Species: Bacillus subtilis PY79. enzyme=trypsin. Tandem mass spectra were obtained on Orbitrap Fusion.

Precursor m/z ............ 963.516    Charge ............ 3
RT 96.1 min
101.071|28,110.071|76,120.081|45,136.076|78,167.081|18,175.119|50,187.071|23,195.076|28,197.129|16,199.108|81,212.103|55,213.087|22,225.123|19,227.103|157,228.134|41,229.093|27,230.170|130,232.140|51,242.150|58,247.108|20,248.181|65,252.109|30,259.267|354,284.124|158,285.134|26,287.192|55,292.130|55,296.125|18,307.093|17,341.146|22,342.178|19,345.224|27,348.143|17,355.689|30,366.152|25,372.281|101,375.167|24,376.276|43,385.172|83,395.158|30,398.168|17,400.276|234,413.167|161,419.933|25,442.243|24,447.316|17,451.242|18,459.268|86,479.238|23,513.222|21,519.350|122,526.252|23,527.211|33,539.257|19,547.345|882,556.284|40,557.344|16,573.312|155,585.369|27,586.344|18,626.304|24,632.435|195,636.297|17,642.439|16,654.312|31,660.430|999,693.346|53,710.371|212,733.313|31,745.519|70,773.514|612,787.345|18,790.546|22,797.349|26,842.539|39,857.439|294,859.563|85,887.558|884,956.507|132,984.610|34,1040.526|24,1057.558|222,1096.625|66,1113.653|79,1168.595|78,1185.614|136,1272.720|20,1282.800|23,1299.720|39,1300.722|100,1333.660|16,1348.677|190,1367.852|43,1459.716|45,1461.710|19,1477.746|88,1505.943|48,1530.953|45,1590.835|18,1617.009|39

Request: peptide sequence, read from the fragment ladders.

Neutral precursor mass: 2887.526 Da, from m/z 963.516 at charge 3+.

We read the y series from the C-terminus, starting from water plus a proton (19.018):
y1 175.119: +156.101 = R
y2 232.140: +57.021 = G
y3 345.224: +113.084 = L/I
y4 459.268: +114.044 = N
y5 573.312: +114.044 = N
y6 710.371: +137.059 = H
y7 857.439: +147.068 = F
y8 956.507: +99.068 = V
y9 1057.558: +101.051 = T
y10 1185.614: +128.056 = Q
y11 1348.677: +163.063 = Y
The whole peptide (MH+) lies 1539.86 above the last y ion, matching a gap of unknown composition

Beginning at a proton (1.007), read the b ions from the N-terminus:
b1 287.192: +286.185 = G with the terminal +229.16
b2 400.276: +113.084 = L/I
b3 547.345: +147.069 = F
b4 660.430: +113.085 = L/I
b5 773.514: +113.084 = L/I
b6 887.558: +114.044 = N
b7 984.610: +97.052 = P
b8 1113.653: +129.043 = E
b(n) 1299.720: +186.067 = perhaps W, or A + D, or E + G (order unknown)

From b 1299.720, y 1348.677 and the neutral mass: 241.14 = perhaps L/I + Q (order unknown)

So far the sequence reads [TMT6plex]-GLFLLNPE<gap 186.067><gap 241.14>YQTVFHNNLGR, with masses in place of the unread parts. Mass does not tell L from I, so L stands for either.

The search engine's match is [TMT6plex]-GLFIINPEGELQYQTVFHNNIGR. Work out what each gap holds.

186.067 Da is GE, whose residues add up to 186.064.
241.14 Da is LQ, whose residues add up to 241.143.
Total: 2887.518 Da calculated, 2887.526 Da from the precursor.

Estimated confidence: very strong, 99%
Matched peaks: imm. Q 101.07, imm. H 110.07, imm. F 120.08, imm. Y 136.08, y(1) 175.12, internal EG 187.07, internal PE-CO 199.11, internal NP 212.10, internal PE 227.10, internal IN 228.13, internal NN 229.09, cleaved tag 230.17, y(2) 232.14, internal LQ 242.15, internal HN 252.11, internal PEG 284.12, internal FH 285.13, b(1) 287.19, internal QY 292.13, internal NPE 341.15, internal NNI 342.18, y(3) 345.22, y(6)++ 355.69, internal HNN 366.15, a(2) 372.28, internal NPEG 398.17, b(2) 400.28, internal PEGE 413.17, y(4)-NH3 442.24, y(4) 459.27, internal HNNI 479.24, internal FHNN 513.22, a(3) 519.35, internal PEGEL 526.25, b(3) 547.35, y(5)-NH3 556.28, y(5) 573.31, a(4) 632.44, internal PEGELQ 654.31, b(4) 660.43, y(6)-NH3 693.35, y(6) 710.37, a(5) 745.52, b(5) 773.51, y(7) 857.44, a(6) 859.56, b(6) 887.56, y(8) 956.51, b(7) 984.61, y(9)-NH3 1040.53, y(9) 1057.56, b(8)-NH3 1096.63, b(8) 1113.65, y(10)-NH3 1168.60, y(10) 1185.61, b(10) 1299.72, y(11) 1348.68, y(12)-NH3 1459.72